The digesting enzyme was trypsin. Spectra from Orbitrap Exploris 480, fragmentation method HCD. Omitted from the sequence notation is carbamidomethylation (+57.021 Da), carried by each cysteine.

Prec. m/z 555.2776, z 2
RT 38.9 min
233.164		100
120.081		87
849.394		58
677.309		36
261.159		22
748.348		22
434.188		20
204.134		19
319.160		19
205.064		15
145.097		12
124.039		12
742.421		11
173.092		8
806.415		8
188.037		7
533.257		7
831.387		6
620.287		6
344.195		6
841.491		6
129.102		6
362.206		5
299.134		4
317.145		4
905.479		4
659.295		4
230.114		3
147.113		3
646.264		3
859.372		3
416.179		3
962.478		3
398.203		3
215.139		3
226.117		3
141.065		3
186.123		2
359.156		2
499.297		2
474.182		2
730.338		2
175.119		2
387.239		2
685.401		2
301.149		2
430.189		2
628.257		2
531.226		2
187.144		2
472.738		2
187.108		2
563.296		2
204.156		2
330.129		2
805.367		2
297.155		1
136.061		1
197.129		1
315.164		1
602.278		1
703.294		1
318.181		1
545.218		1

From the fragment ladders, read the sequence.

From precursor m/z 555.2776 and charge 2+, the neutral mass comes to 1108.541 Da.

The y series goes from the C-terminus, and its starting value is water plus a proton (19.018):
y1 147.113: +128.095 = K
y2 204.134: +57.021 = G
y3 319.160: +115.026 = D
y4 434.188: +115.028 = D
y5 533.257: +99.069 = V
y6 620.287: +87.030 = S
y7 677.309: +57.022 = G
y8 748.348: +71.039 = A
y9 849.394: +101.046 = T
y10 962.478: +113.084 = L/I
The whole peptide (MH+) lies 147.07 above the last y ion, matching F

b series, N-terminal residue first, counted from a proton (1.007):
b2 261.159: +260.152 = perhaps F + L/I (order unknown)
b3 362.206: +101.047 = T

With a calculated mass of 1108.540 Da, FITAGSVDDGK is the matched peptide. Caveat: nothing in these steps tells L from I.

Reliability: 99%
Annotated peaks: 233.164 (a2), 120.081 (imm(F)), 849.394 (y9), 677.309 (y7), 261.159 (b2), 748.348 (y8), 434.188 (y4), 204.134 (y2), 319.160 (y3), 145.097 (internal TA-CO), 173.092 (internal TA), 533.257 (y5), 831.387 (y9-H2O), 620.287 (y6), 344.195 (b3-H2O), 129.102 (y1-H2O), 362.206 (b3), 317.145 (internal TAGS), 659.295 (y7-H2O), 230.114 (internal TAG), 147.113 (y1), 416.179 (y4-H2O), 962.478 (y10), 215.139 (internal IT), 186.123 (y2-H2O), 359.156 (internal GSVD), 730.338 (y8-H2O), 301.149 (y3-H2O), 187.144 (internal IT-CO), 472.738 (y10-H2O++), 187.108 (y2-NH3), 330.129 (internal VDD), 197.129 (internal IT-H2O), 315.164 (internal AGSV), 602.278 (y6-H2O)